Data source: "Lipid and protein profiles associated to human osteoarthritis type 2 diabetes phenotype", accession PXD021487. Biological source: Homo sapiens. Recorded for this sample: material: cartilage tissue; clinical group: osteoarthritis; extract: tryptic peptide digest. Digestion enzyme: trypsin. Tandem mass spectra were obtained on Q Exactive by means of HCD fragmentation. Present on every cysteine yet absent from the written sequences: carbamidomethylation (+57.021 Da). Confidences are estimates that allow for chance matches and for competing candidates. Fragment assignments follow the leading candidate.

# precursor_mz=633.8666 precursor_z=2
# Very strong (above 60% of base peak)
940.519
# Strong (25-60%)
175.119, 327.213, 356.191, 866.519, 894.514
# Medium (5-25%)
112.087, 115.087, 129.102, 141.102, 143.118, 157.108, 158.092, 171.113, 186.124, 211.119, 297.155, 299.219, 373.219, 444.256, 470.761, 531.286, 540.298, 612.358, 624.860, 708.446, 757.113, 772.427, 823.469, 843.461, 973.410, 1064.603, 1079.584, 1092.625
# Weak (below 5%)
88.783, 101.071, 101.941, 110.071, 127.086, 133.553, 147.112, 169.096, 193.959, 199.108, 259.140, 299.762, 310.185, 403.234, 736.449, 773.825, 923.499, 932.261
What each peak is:
175.12  y1 +R
373.22  y3 +PT
444.26  y4 +A
531.29  y5 +S
772.43  y7 +QL
843.46  y8 +A
940.52  y9 +P
470.76  y9(2+)
171.11  b2 +VA
327.21  b3 +R
736.45  b7
823.47  b8 +S
894.51  b9 +A
1092.63  b11 +PT
157.11  y1-H2O
158.09  y1-NH3
259.14  y2-NH3
356.19  y3-NH3
923.50  y9-NH3
1079.58  y10-NH3
540.30  y10-NH3(2+)
310.19  b3-NH3
403.23  b8-H2O(2+)
143.12  a2
299.22  a3
708.45  a7
866.52  a9
624.86  precursor-H2O(2+)
141.10  int. PA-CO
169.10  int. PA
199.11  int. PT
297.16  int. PAQ
101.07  Q immonium
112.09  R-NH3 immonium
Best match: VARPAQLSAPTR (99%)
Elemental formula: C54H95N19O16 | Calculated monoisotopic mass: 1265.7204 Da | Mass error: -1.4 ppm | Matched intensity: 84% | Bond coverage: 8 of 11 | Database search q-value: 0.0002 | From protein: Collagen alpha-2(XI) chain (COL11A2, P13942) | Measured neutral mass: 1265.719 Da